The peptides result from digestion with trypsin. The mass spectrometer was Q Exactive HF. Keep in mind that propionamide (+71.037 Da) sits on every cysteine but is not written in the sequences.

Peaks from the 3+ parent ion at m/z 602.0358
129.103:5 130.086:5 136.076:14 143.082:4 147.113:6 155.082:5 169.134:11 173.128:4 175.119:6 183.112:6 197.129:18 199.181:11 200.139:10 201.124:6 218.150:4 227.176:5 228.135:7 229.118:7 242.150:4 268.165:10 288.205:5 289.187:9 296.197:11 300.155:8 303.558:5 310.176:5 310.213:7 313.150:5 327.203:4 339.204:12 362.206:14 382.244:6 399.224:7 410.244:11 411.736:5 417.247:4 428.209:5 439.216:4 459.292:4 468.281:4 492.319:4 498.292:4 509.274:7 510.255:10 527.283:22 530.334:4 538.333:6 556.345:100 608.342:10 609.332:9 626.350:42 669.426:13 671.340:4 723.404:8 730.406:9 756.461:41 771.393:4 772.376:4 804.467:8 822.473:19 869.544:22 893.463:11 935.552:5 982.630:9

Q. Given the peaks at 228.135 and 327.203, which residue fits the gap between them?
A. With a residue mass of 99.068, valine (V) matches the gap of 99.068.

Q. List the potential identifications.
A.
#1 QVVEAVPVLLSIPGLAAK | secure, 99%

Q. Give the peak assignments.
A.
y6 556.345
b6 626.350
y8 756.461
y9 869.544
b5 527.283
b8 822.473
VP internal 197.129
y7 669.426
VPV internal 296.197
LL-CO internal 199.181
VP-CO internal 169.134
AVP internal 268.165
b6-H2O 608.342
a2 200.139
b5-NH3 510.255
y3 289.187
y10 982.630
VEA internal 300.155
b7 723.404
b8-H2O 804.467
b2 228.135
VE internal 229.118
VVEA internal 399.224
b5-H2O 509.274
PVL internal 310.213
y2-NH3 201.124
y1 147.113
PG internal 155.082
b9 935.552
y1-H2O 129.103
LL internal 227.176
b3-NH3 310.176
y1-NH3 130.086
y2 218.150
b3 327.203
y5 459.292
b4-NH3 439.216
Likely also present: AAVPSGASTGIYEALELR [z=3] - b2 143.082, y1 175.119, b3 242.150, y2 288.205, b4 339.204, y3 417.247, y6 730.406